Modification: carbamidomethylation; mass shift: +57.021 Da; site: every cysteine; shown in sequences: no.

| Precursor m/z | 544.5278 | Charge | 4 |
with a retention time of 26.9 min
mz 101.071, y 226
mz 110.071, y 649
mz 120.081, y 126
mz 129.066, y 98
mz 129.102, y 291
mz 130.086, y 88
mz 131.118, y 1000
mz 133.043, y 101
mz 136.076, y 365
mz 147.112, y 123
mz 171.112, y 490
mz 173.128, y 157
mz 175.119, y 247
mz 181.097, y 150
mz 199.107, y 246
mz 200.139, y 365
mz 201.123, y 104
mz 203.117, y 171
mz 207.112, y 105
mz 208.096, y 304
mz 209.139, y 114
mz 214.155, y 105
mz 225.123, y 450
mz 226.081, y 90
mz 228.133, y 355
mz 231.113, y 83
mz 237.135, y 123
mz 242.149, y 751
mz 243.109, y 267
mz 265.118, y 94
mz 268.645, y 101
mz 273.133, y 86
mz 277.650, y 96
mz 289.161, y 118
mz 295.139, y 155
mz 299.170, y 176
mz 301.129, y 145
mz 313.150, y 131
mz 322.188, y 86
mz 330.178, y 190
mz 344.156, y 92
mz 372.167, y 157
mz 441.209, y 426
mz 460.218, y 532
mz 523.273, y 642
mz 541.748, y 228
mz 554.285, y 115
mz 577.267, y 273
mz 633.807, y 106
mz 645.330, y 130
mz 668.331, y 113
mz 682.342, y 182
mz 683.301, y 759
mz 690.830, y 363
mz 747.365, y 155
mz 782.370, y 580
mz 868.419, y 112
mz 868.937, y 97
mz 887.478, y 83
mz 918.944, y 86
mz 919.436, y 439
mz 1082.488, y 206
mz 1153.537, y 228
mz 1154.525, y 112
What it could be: {"LQPTNQINIAYHVCPHNR": "very high"}
Modifications: only the fixed ones
Error: +0.8 ppm
Intensity explained: 76%
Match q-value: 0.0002
Source protein: Vitamin K-dependent protein Z (prozb, A0A1S3MXU2)
Fragment ions:
mz 101.071, y 226, annotation imm. Q
mz 110.071, y 649, annotation imm. H
mz 120.081, y 126, annotation unknown
mz 129.066, y 98, annotation unknown
mz 129.102, y 291, annotation unknown
mz 130.086, y 88, annotation unknown
mz 131.118, y 1000, annotation unknown
mz 133.043, y 101, annotation imm. C(cam)
mz 136.076, y 365, annotation imm. Y
mz 147.112, y 123, annotation unknown
mz 171.112, y 490, annotation PT-CO internal
mz 173.128, y 157, annotation unknown
mz 175.119, y 247, annotation y1
mz 181.097, y 150, annotation PT-H2O internal
mz 199.107, y 246, annotation PT internal
mz 200.139, y 365, annotation IN-CO internal
mz 201.123, y 104, annotation unknown
mz 203.117, y 171, annotation unknown
mz 207.112, y 105, annotation unknown
mz 208.096, y 304, annotation unknown
mz 209.139, y 114, annotation HV-CO internal
mz 214.155, y 105, annotation a2
mz 225.123, y 450, annotation b2-NH3
mz 226.081, y 90, annotation unknown
mz 228.133, y 355, annotation IN internal
mz 231.113, y 83, annotation unknown
mz 237.135, y 123, annotation HV internal
mz 242.149, y 751, annotation b2
mz 243.109, y 267, annotation NQ internal
mz 265.118, y 94, annotation unknown
mz 268.645, y 101, annotation unknown
mz 273.133, y 86, annotation YH-CO internal
mz 277.650, y 96, annotation unknown
mz 289.161, y 118, annotation y2
mz 295.139, y 155, annotation PTN-H2O internal
mz 299.170, y 176, annotation NIA internal
mz 301.129, y 145, annotation YH internal
mz 313.150, y 131, annotation PTN internal
mz 322.188, y 86, annotation unknown
mz 330.178, y 190, annotation unknown
mz 344.156, y 92, annotation TNQ internal
mz 372.167, y 157, annotation AYH internal
mz 441.209, y 426, annotation QPTN internal
mz 460.218, y 532, annotation y7^2
mz 523.273, y 642, annotation y4
mz 541.748, y 228, annotation y8^2
mz 554.285, y 115, annotation b5
mz 577.267, y 273, annotation y9^2
mz 633.807, y 106, annotation y10^2
mz 645.330, y 130, annotation unknown
mz 668.331, y 113, annotation PTNQIN internal
mz 682.342, y 182, annotation b6
mz 683.301, y 759, annotation y5
mz 690.830, y 363, annotation y11^2
mz 747.365, y 155, annotation y12^2
mz 782.370, y 580, annotation y6
mz 868.419, y 112, annotation y14^2
mz 868.937, y 97, annotation unknown
mz 887.478, y 83, annotation unknown
mz 918.944, y 86, annotation y15^2
mz 919.436, y 439, annotation y7
mz 1082.488, y 206, annotation y8
mz 1153.537, y 228, annotation y9
mz 1154.525, y 112, annotation unknown

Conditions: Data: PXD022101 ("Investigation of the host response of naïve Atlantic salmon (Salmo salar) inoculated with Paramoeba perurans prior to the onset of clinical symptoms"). This sample is of Salmo salar origin. Protein digestion was performed with trypsin. Data were collected with HCD fragmentation on Q Exactive.